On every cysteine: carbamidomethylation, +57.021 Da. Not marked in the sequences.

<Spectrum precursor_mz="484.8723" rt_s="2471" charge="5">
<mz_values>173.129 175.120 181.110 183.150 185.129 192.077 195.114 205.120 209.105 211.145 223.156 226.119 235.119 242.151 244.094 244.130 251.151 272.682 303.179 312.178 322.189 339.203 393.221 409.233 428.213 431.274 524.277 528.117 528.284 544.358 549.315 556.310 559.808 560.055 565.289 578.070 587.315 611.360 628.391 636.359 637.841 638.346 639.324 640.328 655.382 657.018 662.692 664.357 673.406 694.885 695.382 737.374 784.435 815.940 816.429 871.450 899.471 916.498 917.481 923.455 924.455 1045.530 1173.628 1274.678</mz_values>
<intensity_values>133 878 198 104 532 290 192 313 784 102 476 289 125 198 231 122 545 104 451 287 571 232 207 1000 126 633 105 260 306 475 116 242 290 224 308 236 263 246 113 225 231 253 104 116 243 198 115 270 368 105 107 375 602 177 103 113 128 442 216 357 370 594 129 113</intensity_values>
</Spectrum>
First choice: IAHLAGVKDQLTKENEELKQR (confidence 99%)
PTMs: none | Error: +2.8 ppm | Matched intensity: 40% | Measured neutral mass: 2419.325 Da
Fragment matches: 175.120 (y1); 185.129 (b2); 242.151 (int LAG); 272.682 (y4²⁺); 303.179 (y2); 322.189 (b3); 431.274 (y3); 544.358 (y4); 587.315 (y9²⁺); 637.841 (y10²⁺); 638.346 (y10²⁺ iso1); 655.382 (y5-H2O); 662.692 (y17³⁺); 673.406 (y5); 784.435 (y6-H2O); 871.450 (y14-NH3²⁺); 899.471 (y7-NH3); 916.498 (y7); 1045.530 (y8); 1173.628 (y9); 1274.678 (y10)

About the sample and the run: The sample derives from Homo sapiens. Protease for the digest: trypsin. Fragmented by HCD.